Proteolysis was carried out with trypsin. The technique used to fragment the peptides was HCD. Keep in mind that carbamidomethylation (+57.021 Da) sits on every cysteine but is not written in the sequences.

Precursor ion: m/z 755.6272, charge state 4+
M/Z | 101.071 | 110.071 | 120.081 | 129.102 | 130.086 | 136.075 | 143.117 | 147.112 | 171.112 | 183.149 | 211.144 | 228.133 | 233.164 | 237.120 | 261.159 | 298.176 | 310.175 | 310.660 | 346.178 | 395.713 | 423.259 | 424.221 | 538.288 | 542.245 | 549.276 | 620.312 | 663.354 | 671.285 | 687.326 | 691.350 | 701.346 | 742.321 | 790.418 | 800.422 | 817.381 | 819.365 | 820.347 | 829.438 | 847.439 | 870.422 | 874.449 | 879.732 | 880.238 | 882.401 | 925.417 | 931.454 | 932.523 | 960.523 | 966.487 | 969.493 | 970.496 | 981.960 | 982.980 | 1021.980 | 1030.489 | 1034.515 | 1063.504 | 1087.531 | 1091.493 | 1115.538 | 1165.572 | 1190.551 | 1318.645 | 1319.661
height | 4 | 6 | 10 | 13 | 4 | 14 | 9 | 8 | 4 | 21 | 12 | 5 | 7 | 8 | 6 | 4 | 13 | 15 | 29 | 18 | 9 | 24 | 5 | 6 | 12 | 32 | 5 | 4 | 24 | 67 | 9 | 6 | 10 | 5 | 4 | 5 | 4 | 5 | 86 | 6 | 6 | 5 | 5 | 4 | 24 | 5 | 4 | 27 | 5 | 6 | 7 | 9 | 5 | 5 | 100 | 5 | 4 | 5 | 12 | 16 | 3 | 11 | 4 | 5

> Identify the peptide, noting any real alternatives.
HVSPAGAAVGIPLSEDEAKVCMVYDLYK
P(correct): 0.99

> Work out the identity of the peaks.
1030.489 = y17 2+ | 847.439 = b10 | 691.350 = b8 | 620.312 = b7 | 346.178 = b8 2+ | 960.523 = b11 | 925.417 = y15 2+ | 424.221 = b10 2+ | 687.326 = y17 3+ | 183.149 = int(IP-CO) | 395.713 = b9 2+ | 1115.538 = y19 2+ | 310.660 = b7 2+ | 136.075 = immonium Y | 129.102 = y1-H2O | 310.175 = y2 | 1091.493 = y8 | 549.276 = b6 | 211.144 = int(IP) | 1190.551 = y9 | 790.418 = b9 | 423.259 = y3 | 143.117 = int(AV-CO) | 701.346 = y5 | 981.960 = y16 2+ | 147.112 = y1 | 110.071 = immonium H | 542.245 = int(PLSED) | 663.354 = a8 | 1021.980 = y17-NH3 2+ | 538.288 = y4 | 931.454 = y7 | 228.133 = int(AVG) | 800.422 = y6 | 171.112 = int(AV) | 1318.645 = y10 | 671.285 = int(PLSEDE) | 130.086 = y1-NH3 | 817.381 = y13 2+ | 932.523 = a11 | 298.176 = int(PLS)

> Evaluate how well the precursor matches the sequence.
theoretical_mz=755.6280; error=-1.1 ppm.

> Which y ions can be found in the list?
y1, y2, y3, y4, y5, y6, y7, y8, y9, y10, y13, y15, y16, y17 and y19.

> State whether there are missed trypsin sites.
The chain stayed uncut after K19, which makes 1.